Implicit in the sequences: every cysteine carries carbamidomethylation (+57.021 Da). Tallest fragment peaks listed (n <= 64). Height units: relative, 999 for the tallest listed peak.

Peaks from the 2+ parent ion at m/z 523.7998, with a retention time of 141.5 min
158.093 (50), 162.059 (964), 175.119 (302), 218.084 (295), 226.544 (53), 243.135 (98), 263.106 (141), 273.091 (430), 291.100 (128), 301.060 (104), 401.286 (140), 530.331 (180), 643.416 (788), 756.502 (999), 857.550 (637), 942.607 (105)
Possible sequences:
- [Acetyl]-M[Oxidation]TLLELIR (0.99)
Mods: acetylation on the N-terminus and oxidation on M1
Chemical formula: C46H83N11O14S
Error: +0.8 ppm
Matched intensity: 90%
Backbone bonds with an ion: 6 of 7
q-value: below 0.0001
Measured neutral mass: 1045.585 Da
Stretches of unproven order: none
Ions assigned: 175.12 y1+, 401.29 y3+, 530.33 y4+, 643.42 y5+, 756.50 y6+, 857.55 y7+, 291.10 b2+, 158.09 y1-NH3+, 273.09 b2-H2O+, 162.06 a1+, 263.11 a2+, 243.14 int LE

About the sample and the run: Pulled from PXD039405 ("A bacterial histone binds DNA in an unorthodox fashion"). The sample: organism: Bdellovibrio bacteriovorus; material: cells; extract: whole cell extract; method: Q Exactive, HCD, 120 min gradient. Protein cleavage by trypsin. Note that fragmentation was by HCD.